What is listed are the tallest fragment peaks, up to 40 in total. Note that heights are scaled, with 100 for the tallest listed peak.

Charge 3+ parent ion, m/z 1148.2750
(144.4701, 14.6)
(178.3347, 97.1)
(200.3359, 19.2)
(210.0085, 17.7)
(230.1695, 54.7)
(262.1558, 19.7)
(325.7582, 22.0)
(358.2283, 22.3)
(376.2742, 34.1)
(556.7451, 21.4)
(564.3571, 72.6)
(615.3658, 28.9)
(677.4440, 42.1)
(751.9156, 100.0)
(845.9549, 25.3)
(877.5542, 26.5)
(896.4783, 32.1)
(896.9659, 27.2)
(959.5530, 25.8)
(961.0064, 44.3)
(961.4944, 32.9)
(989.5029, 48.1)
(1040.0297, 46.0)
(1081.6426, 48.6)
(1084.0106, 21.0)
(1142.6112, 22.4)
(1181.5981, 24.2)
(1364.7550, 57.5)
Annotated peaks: [(230.1695, "whole tag"), (358.2283, "b1+"), (376.2742, "y1+"), (564.3571, "y3+"), (615.3658, "b8++"), (677.4440, "y4+"), (751.9156, "b11++"), (845.9549, "b13++"), (877.5542, "y6+"), (896.4783, "b14++"), (961.0064, "b15++"), (989.5029, "b16++"), (1040.0297, "b17++"), (1081.6426, "y8+"), (1142.6112, "p-NH3+++"), (1181.5981, "b20++"), (1364.7550, "y11+")]
Potential peptides:
  [+229.1629]-QGEVSK[+229.1629]AASADSTTEGTPADGFTVLSTK[+229.1629]: 0.90
Elemental formula: C139[13C]12H247N34[15N]3O53
Bonds covered: 13 of 27
Protein: Core histone macro-H2A.1 (MACROH2A1, O75367)
Position in protein: 162-189
Neutral mass: 3441.803 Da
Stretches of unproven order: G2-A8, S9-D11, S12-T13, P18-D20, G21-F22, T23-V24, S26-T27

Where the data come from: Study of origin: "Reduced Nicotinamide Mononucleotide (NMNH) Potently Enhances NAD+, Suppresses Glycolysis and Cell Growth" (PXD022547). This sample is of Homo sapiens origin. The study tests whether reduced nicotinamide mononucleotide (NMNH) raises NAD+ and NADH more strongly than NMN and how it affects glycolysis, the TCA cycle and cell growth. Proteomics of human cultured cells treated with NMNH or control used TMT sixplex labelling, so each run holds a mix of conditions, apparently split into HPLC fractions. Sample details: material: cultured cells. The digestion used trypsin. Instrument used: Orbitrap Fusion Lumos. Fragmentation used: HCD.